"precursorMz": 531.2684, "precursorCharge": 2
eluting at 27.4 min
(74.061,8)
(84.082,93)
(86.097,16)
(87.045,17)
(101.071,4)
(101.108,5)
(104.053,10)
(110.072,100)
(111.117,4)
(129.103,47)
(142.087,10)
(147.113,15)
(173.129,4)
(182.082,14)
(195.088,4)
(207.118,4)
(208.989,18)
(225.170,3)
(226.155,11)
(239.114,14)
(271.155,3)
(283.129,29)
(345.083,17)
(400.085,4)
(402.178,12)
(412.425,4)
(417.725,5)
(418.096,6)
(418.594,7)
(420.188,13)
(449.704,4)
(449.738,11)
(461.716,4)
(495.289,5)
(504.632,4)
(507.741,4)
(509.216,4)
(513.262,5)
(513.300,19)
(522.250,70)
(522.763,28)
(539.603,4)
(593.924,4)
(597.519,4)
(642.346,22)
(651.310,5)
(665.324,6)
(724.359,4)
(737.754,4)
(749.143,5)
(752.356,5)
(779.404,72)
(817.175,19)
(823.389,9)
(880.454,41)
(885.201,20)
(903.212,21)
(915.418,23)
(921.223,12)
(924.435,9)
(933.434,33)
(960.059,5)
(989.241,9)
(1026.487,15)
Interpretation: KPDSTLHTY, probability 0.99
Mods: none; Elemental formula: C47H72N12O16; Precursor error: +3.1 ppm; Intensity explained: 51%; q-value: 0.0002; Protein's organism: Homo sapiens
Annotated peaks:
(74.061,8) "imm. T"
(84.082,93) "imm. K-NH3"
(86.097,16) "imm. L/I"
(87.045,17) "?"
(101.071,4) "?"
(101.108,5) "a1+"
(104.053,10) "?"
(110.072,100) "imm. H"
(111.117,4) "?"
(129.103,47) "?"
(142.087,10) "?"
(147.113,15) "?"
(173.129,4) "?"
(182.082,14) "y1+"
(195.088,4) "?"
(207.118,4) "?"
(208.989,18) "?"
(225.170,3) "?"
(226.155,11) "b2+"
(239.114,14) "int(HT)"
(271.155,3) "?"
(283.129,29) "y2+"
(345.083,17) "?"
(400.085,4) "?"
(402.178,12) "y3-H2O+"
(412.425,4) "?"
(417.725,5) "?"
(418.096,6) "?"
(418.594,7) "?"
(420.188,13) "y3+"
(449.704,4) "?"
(449.738,11) "?"
(461.716,4) "?"
(495.289,5) "?"
(504.632,4) "?"
(507.741,4) "?"
(509.216,4) "?"
(513.262,5) "?"
(513.300,19) "?"
(522.250,70) "?"
(522.763,28) "?"
(539.603,4) "?"
(593.924,4) "?"
(597.519,4) "?"
(642.346,22) "b6+"
(651.310,5) "int(PDSTLH)"
(665.324,6) "?"
(724.359,4) "?"
(737.754,4) "?"
(749.143,5) "?"
(752.356,5) "?"
(779.404,72) "b7+"
(817.175,19) "?"
(823.389,9) "?"
(880.454,41) "b8+"
(885.201,20) "?"
(903.212,21) "?"
(915.418,23) "y8-H2O+"
(921.223,12) "?"
(924.435,9) "?"
(933.434,33) "y8+"
(960.059,5) "?"
(989.241,9) "?"
(1026.487,15) "?"

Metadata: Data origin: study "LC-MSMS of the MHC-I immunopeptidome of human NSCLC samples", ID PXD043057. Taxon: Homo sapiens. Recorded for this sample: material: lung tumor tissue; clinical group: non-small cell lung carcinoma; extract: MHC class I immunoprecipitation (W6/32), eluted peptides. Undigested sample; no protease applied. The measurements were made on orbitrap.